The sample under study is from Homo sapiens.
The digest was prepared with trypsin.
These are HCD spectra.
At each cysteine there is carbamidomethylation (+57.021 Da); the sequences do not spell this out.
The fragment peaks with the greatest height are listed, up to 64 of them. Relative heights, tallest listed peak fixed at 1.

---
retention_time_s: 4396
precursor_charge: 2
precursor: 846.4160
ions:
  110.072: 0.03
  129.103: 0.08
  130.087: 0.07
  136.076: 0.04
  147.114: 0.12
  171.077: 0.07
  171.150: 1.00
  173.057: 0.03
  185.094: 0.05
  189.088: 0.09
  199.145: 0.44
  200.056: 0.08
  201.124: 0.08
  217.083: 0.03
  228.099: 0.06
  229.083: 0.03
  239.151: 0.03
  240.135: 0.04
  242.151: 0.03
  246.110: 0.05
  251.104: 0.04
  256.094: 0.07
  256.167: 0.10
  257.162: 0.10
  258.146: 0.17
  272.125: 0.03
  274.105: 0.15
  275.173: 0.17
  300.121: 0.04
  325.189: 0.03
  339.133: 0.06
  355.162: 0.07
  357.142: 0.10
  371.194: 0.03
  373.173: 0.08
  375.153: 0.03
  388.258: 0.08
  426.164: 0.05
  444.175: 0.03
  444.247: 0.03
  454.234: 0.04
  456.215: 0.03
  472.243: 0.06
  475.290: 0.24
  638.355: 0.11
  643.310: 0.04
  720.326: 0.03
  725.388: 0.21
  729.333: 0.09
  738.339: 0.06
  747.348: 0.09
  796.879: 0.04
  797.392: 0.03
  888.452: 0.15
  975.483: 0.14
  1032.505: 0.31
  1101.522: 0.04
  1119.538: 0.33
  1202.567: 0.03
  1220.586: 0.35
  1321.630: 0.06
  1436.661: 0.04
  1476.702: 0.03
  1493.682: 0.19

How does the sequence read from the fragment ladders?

The precursor at m/z 846.4160, charge 2+, has a neutral mass of 1690.817 Da.

y ladder, read from the C-terminal end, beginning with water plus a proton (19.018):
y1 147.114: +128.096 = K
y2 275.173: +128.059 = Q
y3 388.258: +113.085 = L/I
y4 475.290: +87.032 = S
y5 638.355: +163.065 = Y
y6 725.388: +87.033 = S
y7 888.452: +163.064 = Y
y8 975.483: +87.031 = S
y9 1032.505: +57.022 = G
y10 1119.538: +87.033 = S
y11 1220.586: +101.048 = T
y12 1321.630: +101.044 = T
y13 1436.661: +115.031 = possibly D
y14 1493.682: +57.021 = G
Between the last y ion and the whole peptide (MH+): 198.14 = possibly V + V

The b ladder begins at 1.007 (a proton) and is read from the N-terminus:
b2 199.145: +198.138 = possibly V + V
b3 256.167: +57.022 = G
b4 371.194: +115.027 = possibly D
b5 472.243: +101.049 = T

Partial sequence: <gap 198.138>G<gap 115.027>TTSGSYSYSLQK. Any L could be I.

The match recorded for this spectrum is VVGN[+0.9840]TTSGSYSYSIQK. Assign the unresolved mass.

Gap 198.138 -> VV (198.137)
Gap 115.027 -> N[+0.9840] (115.027)
Whole peptide: calculated 1690.805 Da, measured 1690.817.

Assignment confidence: 0.99
Annotation:
| m/z | ion |
|---|---|
| 129.10 | y1-18 |
| 130.09 | y1-17 |
| 136.08 | Y immonium |
| 147.11 | y1 |
| 171.08 | int TS-18 |
| 171.15 | a2 |
| 173.06 | int GN[+0.9840] |
| 189.09 | int TS |
| 199.15 | b2 |
| 201.12 | int SI |
| 217.08 | int N[+0.9840]T |
| 228.10 | int TSG-18 |
| 242.15 | int IQ |
| 246.11 | int TSG |
| 251.10 | int SY |
| 256.09 | int GN[+0.9840]T-18 |
| 256.17 | b3 |
| 257.16 | y2-18 |
| 258.15 | y2-17 |
| 272.13 | int VGN[+0.9840] |
| 274.11 | int GN[+0.9840]T |
| 275.17 | y2 |
| 371.19 | b4 |
| 373.17 | int VGN[+0.9840]T |
| 375.15 | int GN[+0.9840]TT |
| 388.26 | y3 |
| 444.25 | a5 |
| 454.23 | b5-18 |
| 472.24 | b5 |
| 475.29 | y4 |
| 638.36 | y5 |
| 725.39 | y6 |
| 738.34 | y14-18^2 |
| 747.35 | y14^2 |
| 796.88 | y15^2 |
| 888.45 | y7 |
| 975.48 | y8 |
| 1032.51 | y9 |
| 1101.52 | y10-18 |
| 1119.54 | y10 |
| 1202.57 | y11-18 |
| 1220.59 | y11 |
| 1321.63 | y12 |
| 1436.66 | y13 |
| 1493.68 | y14 |